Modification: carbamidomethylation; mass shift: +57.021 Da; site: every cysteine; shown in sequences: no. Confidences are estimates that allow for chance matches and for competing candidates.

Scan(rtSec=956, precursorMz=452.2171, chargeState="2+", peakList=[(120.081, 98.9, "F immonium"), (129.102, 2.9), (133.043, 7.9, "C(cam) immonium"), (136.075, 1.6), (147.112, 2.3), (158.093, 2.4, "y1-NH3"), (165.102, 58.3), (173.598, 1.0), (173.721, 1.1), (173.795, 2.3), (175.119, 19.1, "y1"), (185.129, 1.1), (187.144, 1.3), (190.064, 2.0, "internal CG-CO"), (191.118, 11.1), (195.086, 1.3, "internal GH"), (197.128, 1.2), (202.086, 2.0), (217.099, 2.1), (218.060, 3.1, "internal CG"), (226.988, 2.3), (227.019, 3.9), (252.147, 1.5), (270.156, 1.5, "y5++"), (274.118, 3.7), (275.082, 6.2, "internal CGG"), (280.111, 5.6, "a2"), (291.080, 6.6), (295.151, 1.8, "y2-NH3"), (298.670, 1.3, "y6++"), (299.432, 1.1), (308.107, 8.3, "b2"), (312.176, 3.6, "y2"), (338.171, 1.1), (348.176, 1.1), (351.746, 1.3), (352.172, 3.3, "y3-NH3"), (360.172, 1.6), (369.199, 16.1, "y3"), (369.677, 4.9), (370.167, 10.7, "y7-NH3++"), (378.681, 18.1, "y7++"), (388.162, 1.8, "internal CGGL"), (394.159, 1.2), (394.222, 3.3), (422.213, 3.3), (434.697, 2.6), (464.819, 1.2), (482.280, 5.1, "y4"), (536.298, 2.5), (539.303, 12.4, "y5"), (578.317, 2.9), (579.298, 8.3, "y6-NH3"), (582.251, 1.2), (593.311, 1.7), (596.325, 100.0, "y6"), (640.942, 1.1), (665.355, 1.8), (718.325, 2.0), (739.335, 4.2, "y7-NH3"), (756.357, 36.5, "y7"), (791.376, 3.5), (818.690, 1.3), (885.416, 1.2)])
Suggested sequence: FCGGLGHR
P(correct): 99%
Modifications: only the fixed ones | Molecular formula: C38H58N14O10S | Error: +1.7 ppm | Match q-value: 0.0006 | Source protein: Probable ATP-dependent RNA helicase DDX41 (DDX41, Q9UJV9) | Residues: 584-591 | Organism: Homo sapiens | Measured neutral mass: 902.420 Da

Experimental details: The analysed material came from Homo sapiens. Experimental condition: treatment: bait: KAT6A-P300 fusion. enzyme=trypsin. Spectra were recorded on Orbitrap Exploris 480 using HCD fragmentation.